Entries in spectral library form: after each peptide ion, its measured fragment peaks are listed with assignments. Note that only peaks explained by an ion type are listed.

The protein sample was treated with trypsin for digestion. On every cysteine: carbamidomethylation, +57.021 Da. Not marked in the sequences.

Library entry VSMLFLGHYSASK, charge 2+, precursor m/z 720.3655
104.055 49 immonium M
159.117 44 a_2
187.114 31 b_2
234.146 44 y_2
300.139 100 b_3-H2O
332.171 60 SML internal
392.210 68 y_4
455.241 44 FLGH internal
555.277 45 y_5
731.350 40 y_7-H2O
749.358 63 y_7
862.474 37 y_8
1009.503 55 y_9
1122.620 48 y_10
Reliability: 0.99

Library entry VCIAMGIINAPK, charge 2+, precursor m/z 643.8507
244.167 54 y_2
260.100 54 AMG internal
260.111 100 b_2
302.154 23 MGI internal
315.208 25 y_3
341.220 40 IIN internal
345.158 34 CIA internal
355.181 30 b_3-H2O
373.187 32 b_3
542.315 25 y_5
614.294 25 b_6-H2O
655.413 23 y_6
712.430 38 y_7
745.392 15 b_7
843.464 15 y_8
914.500 23 y_9
1027.591 23 y_10
Reliability: 0.99